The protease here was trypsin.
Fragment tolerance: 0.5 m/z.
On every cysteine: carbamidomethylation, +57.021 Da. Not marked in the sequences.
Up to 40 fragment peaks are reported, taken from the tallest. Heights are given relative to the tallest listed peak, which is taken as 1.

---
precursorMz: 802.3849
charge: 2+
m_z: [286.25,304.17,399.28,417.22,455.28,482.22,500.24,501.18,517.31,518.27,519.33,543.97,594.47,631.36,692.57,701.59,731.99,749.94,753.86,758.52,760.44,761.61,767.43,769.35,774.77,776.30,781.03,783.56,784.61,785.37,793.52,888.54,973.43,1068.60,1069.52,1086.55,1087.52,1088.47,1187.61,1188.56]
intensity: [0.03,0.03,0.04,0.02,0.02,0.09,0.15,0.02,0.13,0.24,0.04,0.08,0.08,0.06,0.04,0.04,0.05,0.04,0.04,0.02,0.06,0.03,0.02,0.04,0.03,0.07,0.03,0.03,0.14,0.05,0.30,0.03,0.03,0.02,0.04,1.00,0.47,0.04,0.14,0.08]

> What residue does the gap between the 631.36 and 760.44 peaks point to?
The step is 129.08; glutamate (E) has residue mass 129.04 and matches it.

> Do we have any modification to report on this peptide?
Nope.

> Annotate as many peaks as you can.
ion	m/z
y4	517.31
y5 +N	631.36
y6 +E	760.44
y7 +Q	888.54
y9 +PT	1086.55
y9^2	543.97
y10 +T	1187.61
y10^2	594.47
y12^2 +TL	701.59
b3 +SDT	304.17
b4 +L	417.22
b5 +T	518.27
b9	973.43
y9-H2O	1068.60
y13-H2O^2	749.94
b3-H2O	286.25
b4-H2O	399.28
b5-H2O or y4-NH3	500.24
prec-H2O^2	793.52
b5 iso1	519.33
y6 iso1	761.61
y10 iso1	1188.56

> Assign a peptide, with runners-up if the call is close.
1) SDTLTPTQENPCLK - 99%

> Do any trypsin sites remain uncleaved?
It has none.